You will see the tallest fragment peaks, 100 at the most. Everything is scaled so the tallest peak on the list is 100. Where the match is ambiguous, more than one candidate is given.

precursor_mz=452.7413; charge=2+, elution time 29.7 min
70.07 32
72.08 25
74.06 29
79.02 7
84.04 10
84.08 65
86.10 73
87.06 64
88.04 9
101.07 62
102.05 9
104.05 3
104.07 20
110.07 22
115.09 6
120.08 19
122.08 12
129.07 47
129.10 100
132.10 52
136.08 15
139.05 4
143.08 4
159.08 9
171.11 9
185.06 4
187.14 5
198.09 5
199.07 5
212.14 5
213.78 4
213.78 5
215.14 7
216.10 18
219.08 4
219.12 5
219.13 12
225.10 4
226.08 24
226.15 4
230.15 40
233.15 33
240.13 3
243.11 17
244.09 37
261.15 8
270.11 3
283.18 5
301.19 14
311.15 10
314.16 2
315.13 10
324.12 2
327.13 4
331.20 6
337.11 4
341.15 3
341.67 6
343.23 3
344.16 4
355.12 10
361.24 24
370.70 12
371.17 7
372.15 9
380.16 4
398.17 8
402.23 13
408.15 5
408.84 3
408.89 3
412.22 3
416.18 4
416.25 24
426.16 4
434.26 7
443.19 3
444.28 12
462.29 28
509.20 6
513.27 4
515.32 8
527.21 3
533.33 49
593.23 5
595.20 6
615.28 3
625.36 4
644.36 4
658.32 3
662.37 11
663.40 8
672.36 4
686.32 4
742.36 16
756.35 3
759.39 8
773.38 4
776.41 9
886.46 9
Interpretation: GANEATKTL (0.99)
Chemical formula: C37H65N11O15 | Theoretical neutral mass: 903.4662 Da | Precursor error: +2.1 ppm | Matched intensity: 54% | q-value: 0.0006 | From protein: NHP2-like protein 1 (SNU13, P55769) | Protein positions: 38-46 | Stretches of unproven order: G1-A2
What each peak is: 74.06 -> T immonium | 84.04 -> E-H2O immonium | 84.08 -> K-NH3 immonium | 86.10 -> L/I immonium | 87.06 -> N immonium | 101.07 -> a2 | 102.05 -> E immonium | 129.07 -> b2 | 132.10 -> y1 | 215.14 -> y2-H2O | 225.10 -> b3-H2O | 226.08 -> b3-NH3 | 233.15 -> y2 | 243.11 -> b3 | 283.18 -> ATK-H2O internal | 301.19 -> ATK internal | 315.13 -> ANE internal | 331.20 -> TKT internal | 343.23 -> y3-H2O | 344.16 -> a4 | 355.12 -> b4-NH3 | 361.24 -> y3 | 372.15 -> b4 | 402.23 -> ATKT internal | 416.18 -> NEAT internal | 426.16 -> b5-NH3 | 443.19 -> b5 | 444.28 -> y4-H2O | 462.29 -> y4 | 515.32 -> y5-H2O | 527.21 -> b6-NH3 | 533.33 -> y5 | 644.36 -> y6-H2O | 662.37 -> y6 | 756.35 -> b8-NH3 | 759.39 -> y7-NH3 | 773.38 -> b8 | 776.41 -> y7

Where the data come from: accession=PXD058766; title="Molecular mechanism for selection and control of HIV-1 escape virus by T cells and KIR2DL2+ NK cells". Organisms in this study: Homo sapiens and Human immunodeficiency virus 1. Conditions of this sample: strain: CD4.221-C*12:02; material: B lymphoblastoid cells; treatment: HIV-1 NL4-3 PolV472A infection; genotype: virus Pol V472A mutant; time: 3 days post infection; extract: HLA class I peptides (W6/32 immunoprecipitation); fraction: odd fraction pool. Prep note: protease digestion skipped. Note that the instrument was Q Exactive HF.